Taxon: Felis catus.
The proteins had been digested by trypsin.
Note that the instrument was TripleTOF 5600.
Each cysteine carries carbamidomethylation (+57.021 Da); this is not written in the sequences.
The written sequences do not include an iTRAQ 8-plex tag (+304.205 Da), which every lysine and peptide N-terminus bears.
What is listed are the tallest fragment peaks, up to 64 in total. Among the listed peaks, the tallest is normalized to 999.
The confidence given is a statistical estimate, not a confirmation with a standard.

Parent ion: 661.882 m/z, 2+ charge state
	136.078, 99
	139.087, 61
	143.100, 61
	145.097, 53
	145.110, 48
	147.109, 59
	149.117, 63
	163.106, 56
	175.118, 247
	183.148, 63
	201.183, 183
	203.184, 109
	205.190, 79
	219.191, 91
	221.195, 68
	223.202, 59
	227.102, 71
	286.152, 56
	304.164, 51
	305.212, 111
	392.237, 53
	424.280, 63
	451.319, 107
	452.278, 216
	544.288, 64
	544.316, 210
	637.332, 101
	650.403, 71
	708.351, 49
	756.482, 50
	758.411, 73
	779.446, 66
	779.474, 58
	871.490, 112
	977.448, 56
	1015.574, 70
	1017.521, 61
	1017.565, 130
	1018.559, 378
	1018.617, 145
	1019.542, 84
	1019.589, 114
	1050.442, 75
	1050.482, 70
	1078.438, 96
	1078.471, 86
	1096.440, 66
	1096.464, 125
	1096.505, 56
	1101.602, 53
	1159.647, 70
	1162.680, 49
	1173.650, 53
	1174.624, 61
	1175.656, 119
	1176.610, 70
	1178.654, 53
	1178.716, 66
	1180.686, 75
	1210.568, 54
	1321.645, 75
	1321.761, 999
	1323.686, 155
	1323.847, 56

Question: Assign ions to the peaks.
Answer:
- 175.12: y1
- 544.32: y4
- 758.41: y6
- 871.49: y7
- 452.28: b1
- 779.45: b4
- 286.15: y2-NH3
- 424.28: a1
- 305.21: tag ion

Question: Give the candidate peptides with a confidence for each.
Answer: FIVDLQQR [confident]

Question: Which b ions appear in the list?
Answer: b1 and b4.

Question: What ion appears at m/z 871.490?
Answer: The ion observed at m/z 871.490 is y7. It represents the last 7 residues (IVDLQQR), charge 1+.

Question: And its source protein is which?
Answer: Mitotic arrest deficient 1 like 1 (MAD1L1, A0ABI7W3U0), residues 464 to 471.